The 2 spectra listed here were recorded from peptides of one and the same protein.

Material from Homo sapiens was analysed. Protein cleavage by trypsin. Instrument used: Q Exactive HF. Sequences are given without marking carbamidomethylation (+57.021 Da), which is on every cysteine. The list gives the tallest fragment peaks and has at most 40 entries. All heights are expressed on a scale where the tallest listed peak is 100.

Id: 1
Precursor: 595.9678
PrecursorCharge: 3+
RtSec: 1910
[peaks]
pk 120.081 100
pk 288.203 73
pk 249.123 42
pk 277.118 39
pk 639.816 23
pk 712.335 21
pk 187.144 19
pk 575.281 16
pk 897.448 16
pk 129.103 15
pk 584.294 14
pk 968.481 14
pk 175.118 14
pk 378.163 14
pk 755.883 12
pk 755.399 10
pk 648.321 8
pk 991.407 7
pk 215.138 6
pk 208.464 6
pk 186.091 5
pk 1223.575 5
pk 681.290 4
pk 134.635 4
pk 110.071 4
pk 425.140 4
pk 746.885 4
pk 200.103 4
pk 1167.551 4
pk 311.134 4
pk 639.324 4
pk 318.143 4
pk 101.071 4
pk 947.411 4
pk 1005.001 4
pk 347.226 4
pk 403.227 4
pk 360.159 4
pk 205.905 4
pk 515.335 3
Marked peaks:
175.12,y1 +R
288.20,y2 +L
403.23,y3 +D
575.28,y5 +GD
712.34,y6 +H
897.45,y8 +GK
968.48,y9 +A
584.29,y11^2 +AQ
648.32,y12^2 +Q
755.40,y14^2 +TL
277.12,b2 +FE
378.16,b3 +T
639.32,y12-H2O^2
639.82,y12-NH3^2
746.89,y14-NH3^2
360.16,b3-H2O
249.12,a2
187.14,internal-TL-CO
200.10,internal-QA
215.14,internal-TL
425.14,internal-HGDD
101.07,imm. Q
110.07,imm. H
120.08,imm. F
Peptide: FETLQAQAGKHGDDLR (confidence 99%)

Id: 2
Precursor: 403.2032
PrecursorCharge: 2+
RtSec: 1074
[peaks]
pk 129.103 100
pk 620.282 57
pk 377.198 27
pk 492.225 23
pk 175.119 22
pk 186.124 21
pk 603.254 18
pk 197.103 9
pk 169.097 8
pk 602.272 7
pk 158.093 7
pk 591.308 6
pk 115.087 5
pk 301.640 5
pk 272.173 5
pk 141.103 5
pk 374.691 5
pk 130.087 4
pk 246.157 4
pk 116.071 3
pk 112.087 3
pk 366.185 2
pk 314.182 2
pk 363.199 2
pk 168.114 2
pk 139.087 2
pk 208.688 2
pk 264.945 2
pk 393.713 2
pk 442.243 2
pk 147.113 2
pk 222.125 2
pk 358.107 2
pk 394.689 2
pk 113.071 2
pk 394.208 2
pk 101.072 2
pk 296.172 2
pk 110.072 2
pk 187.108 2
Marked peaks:
175.12,y1 +R
246.16,y2 +A
377.20,y3 +M
492.23,y4 +D
620.28,y5 +Q
374.69,y6^2 +K
186.12,b2 +GK
314.18,b3 +Q
158.09,y1-NH3
602.27,y5-H2O
603.25,y5-NH3
301.64,y5-H2O^2
366.19,y6-NH3^2
168.11,b2-H2O
169.10,b2-NH3
296.17,b3-H2O
394.69,parent-NH3^2
101.07,imm. Q
112.09,imm. R-NH3
Peptide: GKQDMAR (confidence 99%)

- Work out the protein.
  Keratin, type II cytoskeletal 7 (KRT7, P08729).

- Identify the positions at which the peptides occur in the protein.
  FETLQAQAGKHGDDLR (287-302), GKQDMAR (364-370).

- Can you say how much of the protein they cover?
  23 of 469 residues (5%).